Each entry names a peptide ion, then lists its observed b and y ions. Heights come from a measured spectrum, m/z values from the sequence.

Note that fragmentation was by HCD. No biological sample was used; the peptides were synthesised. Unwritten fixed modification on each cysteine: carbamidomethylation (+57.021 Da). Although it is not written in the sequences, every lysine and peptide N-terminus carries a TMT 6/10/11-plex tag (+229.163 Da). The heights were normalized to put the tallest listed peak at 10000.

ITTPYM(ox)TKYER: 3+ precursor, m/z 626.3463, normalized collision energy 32
[175.119, 10000] (y1)
[304.162, 667] (y2)
[343.254, 4133] (b1)
[412.745, 2267] (y4^2)
[444.302, 1733] (b2)
[463.269, 1067] (y5^2)
[545.350, 7334] (b3)
[666.845, 1733] (y8^2)
[705.907, 2400] (b8^2)
[717.368, 800] (y9^2)
[767.892, 4534] (y10^2)
[787.439, 800] (b9^2)
[805.466, 2534] (b5)
[851.960, 4534] (b10^2)
[925.530, 667] (y5)
[1332.682, 533] (y8)

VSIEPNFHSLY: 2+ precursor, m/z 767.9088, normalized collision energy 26
[182.081, 100] (y1)
[329.239, 500] (b1)
[382.197, 100] (y3)
[416.271, 200] (b2)
[519.256, 1400] (y4)
[529.355, 400] (b3)
[577.314, 5698] (b8^2)
[620.830, 10000] (b9^2)
[658.397, 2500] (b4)
[666.325, 300] (y5)
[677.372, 4600] (b10^2)
[869.493, 1700] (b6)
[877.420, 1000] (y7)
[1006.463, 100] (y8)
[1016.561, 4399] (b7)
[1153.620, 400] (b8)
[1206.579, 300] (y10)

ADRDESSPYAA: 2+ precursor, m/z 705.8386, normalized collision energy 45
[161.092, 3769] (y2)
[301.207, 3333] (b1)
[324.155, 580] (y3)
[408.706, 6231] (b5^2)
[416.234, 10000] (b2)
[421.208, 1884] (y4)
[452.222, 3623] (b6^2)
[495.738, 4784] (b7^2)
[544.265, 3478] (b8^2)
[572.335, 1739] (b3)
[625.796, 1594] (b9^2)
[661.315, 580] (b10^2)
[687.362, 3043] (b4)
[816.405, 1884] (b5)
[903.437, 1739] (b6)
[990.469, 1884] (b7)
[995.443, 1160] (y9)

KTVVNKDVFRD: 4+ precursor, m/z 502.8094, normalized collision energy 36
[134.045, 200] (y1)
[290.146, 100] (y2)
[294.218, 900] (b1^2)
[344.742, 700] (b2^2)
[394.276, 1200] (b3^2)
[437.214, 200] (y3)
[443.810, 600] (b4^2)
[453.309, 400] (b6^3)
[491.652, 10000] (b7^3)
[500.831, 300] (b5^2)
[504.787, 200] (y6^2)
[524.674, 2700] (b8^3)
[536.283, 2700] (y4)
[561.809, 300] (y7^2)
[573.697, 1899] (b9^3)
[611.343, 1000] (y8^2)
[651.310, 200] (y5)
[660.877, 300] (y9^2)
[711.401, 800] (y10^2)

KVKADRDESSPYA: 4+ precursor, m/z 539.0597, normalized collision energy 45
[253.118, 2209] (y2)
[294.218, 1628] (b1^2)
[348.590, 1047] (b3^3)
[350.171, 1047] (y3)
[372.269, 814] (b4^3)
[410.611, 7559] (b5^3)
[462.645, 2441] (b6^3)
[500.987, 9653] (b7^3)
[522.381, 930] (b3^2)
[544.001, 6743] (b8^3)
[573.012, 10000] (b9^3)
[602.023, 6396] (b10^3)
[615.413, 6743] (b5^2)
[634.373, 930] (b11^3)
[750.977, 581] (b7^2)
[859.014, 698] (b9^2)

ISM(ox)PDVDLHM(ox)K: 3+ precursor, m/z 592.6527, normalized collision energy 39
[330.689, 6362] (y3^2)
[343.254, 4319] (b1)
[376.276, 10000] (y1)
[387.231, 1818] (y4^2)
[430.286, 4092] (b2)
[444.744, 682] (y5^2)
[494.278, 682] (y6^2)
[523.311, 5229] (y2)
[577.322, 5454] (b3)
[600.318, 454] (y8^2)
[627.323, 227] (b9^2)
[660.370, 1364] (y3)
[789.401, 1818] (b5)
[888.481, 454] (y5)
[1003.497, 2046] (b7)
[1116.581, 682] (b8)

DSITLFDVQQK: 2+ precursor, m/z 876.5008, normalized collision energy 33
[345.197, 10000] (b1)
[376.276, 8076] (y1)
[432.229, 6924] (b2)
[504.334, 5771] (y2)
[545.313, 6924] (b3)
[632.393, 5000] (y3)
[646.361, 6538] (b4)
[731.461, 9229] (y4)
[759.445, 5000] (b5)
[846.488, 3845] (y5)
[906.513, 2307] (b6)
[993.557, 3845] (y6)
[1021.540, 6538] (b7)
[1106.641, 1923] (y7)
[1120.609, 1538] (b8)
[1207.688, 3076] (y8)
[1248.667, 1154] (b9)
[1320.772, 385] (y9)
[1376.726, 769] (b10)
[1407.804, 1154] (y10)

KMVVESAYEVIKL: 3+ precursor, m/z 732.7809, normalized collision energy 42
[294.218, 2500] (b1^2)
[359.738, 5200] (b2^2)
[409.272, 8701] (b3^2)
[458.806, 4500] (b4^2)
[489.360, 7598] (y2)
[523.328, 9800] (b5^2)
[566.844, 10000] (b6^2)
[587.428, 2000] (b1)
[602.362, 5898] (b7^2)
[602.444, 4199] (y3)
[683.894, 2300] (b8^2)
[701.512, 3201] (y4)
[718.469, 1200] (b2)
[748.415, 3799] (b9^2)
[797.949, 500] (b10^2)
[817.537, 1600] (b3)
[830.555, 2200] (y5)
[916.605, 1000] (b4)
[993.618, 1100] (y6)
[1045.648, 1000] (b5)
[1064.655, 400] (y7)
[1132.680, 1000] (b6)
[1151.687, 600] (y8)
[1203.717, 700] (b7)
[1495.823, 500] (b9)

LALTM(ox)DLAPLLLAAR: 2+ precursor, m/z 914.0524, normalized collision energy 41
[175.119, 3799] (y1)
[246.156, 500] (y2)
[317.193, 800] (y3)
[343.254, 7900] (b1)
[414.291, 10000] (b2)
[430.277, 800] (y4)
[527.375, 3899] (b3)
[543.361, 600] (y5)
[628.423, 2000] (b4)
[656.445, 200] (y6)
[753.498, 2300] (y7)
[775.459, 100] (b5)
[824.535, 1500] (y8)
[890.485, 1300] (b6)
[937.619, 7100] (y9)
[1003.570, 400] (b7)
[1052.646, 1400] (y10)
[1074.607, 900] (b8)

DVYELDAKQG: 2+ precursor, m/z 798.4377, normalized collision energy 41
[345.197, 10000] (b1)
[444.266, 3999] (b2)
[561.356, 1200] (y3)
[607.329, 3401] (b3)
[632.393, 3501] (y4)
[696.892, 600] (b8^2)
[736.371, 5801] (b4)
[747.420, 1600] (y5)
[849.456, 1801] (b5)
[860.504, 800] (y6)
[964.482, 6699] (b6)
[989.547, 600] (y7)
[1035.520, 1300] (b7)

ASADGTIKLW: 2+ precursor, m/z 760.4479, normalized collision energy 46
[205.097, 500] (y1)
[301.207, 7300] (b1)
[318.181, 200] (y2)
[388.239, 5898] (b2)
[459.276, 2600] (b3)
[574.303, 10000] (b4)
[601.861, 700] (b8^2)
[631.325, 3701] (b5)
[675.439, 1700] (y3)
[732.373, 6099] (b6)
[788.523, 500] (y4)
[845.457, 1700] (b7)
[946.592, 600] (y6)
[1061.619, 100] (y7)
[1132.656, 100] (y8)

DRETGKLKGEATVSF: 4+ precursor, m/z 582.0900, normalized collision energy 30
[166.086, 9053] (y1)
[251.153, 405] (b2^2)
[253.118, 10000] (y2)
[315.674, 540] (b3^2)
[345.197, 946] (b1)
[352.187, 270] (y3)
[366.198, 270] (b4^2)
[382.561, 135] (b6^3)
[501.298, 676] (b2)
[539.341, 270] (b8^3)
[558.349, 270] (b9^3)
[573.338, 946] (b6^2)
[601.363, 1351] (b10^3)
[625.042, 1216] (b11^3)
[658.724, 5811] (b12^3)
[661.054, 405] (y14^3)
[691.747, 6484] (b13^3)
[720.758, 3647] (b14^3)
[848.506, 135] (y12^2)
[913.027, 135] (y13^2)
[987.583, 135] (b12^2)

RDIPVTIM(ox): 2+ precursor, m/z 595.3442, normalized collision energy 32
[166.053, 7100] (y1)
[279.137, 1700] (y2)
[356.221, 900] (b4^2)
[380.185, 300] (y3)
[386.271, 400] (b1)
[405.755, 2900] (b5^2)
[456.279, 10000] (b6^2)
[501.298, 3899] (b2)
[512.821, 6499] (b7^2)
[576.306, 1000] (y5)
[614.382, 2000] (b3)
[689.390, 1100] (y6)
[711.435, 200] (b4)
[810.503, 3401] (b5)
[911.551, 7402] (b6)
[1024.635, 2700] (b7)

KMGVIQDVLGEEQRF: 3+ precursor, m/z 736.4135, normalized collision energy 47
[166.086, 800] (y1)
[294.218, 2600] (b1^2)
[322.187, 800] (y2)
[359.738, 2900] (b2^2)
[388.249, 10000] (b3^2)
[437.783, 4299] (b4^2)
[450.246, 2600] (y3)
[494.325, 1400] (b5^2)
[558.354, 1000] (b6^2)
[579.289, 900] (y4)
[587.428, 1899] (b1)
[615.868, 5400] (b7^2)
[665.402, 200] (b8^2)
[708.331, 200] (y5)
[718.469, 900] (b2)
[765.353, 1100] (y6)
[775.490, 1600] (b3)
[874.558, 800] (b4)
[878.437, 600] (y7)
[977.505, 1000] (y8)
[987.643, 200] (b5)
[1092.532, 300] (y9)
[1220.591, 200] (y10)
[1230.728, 200] (b7)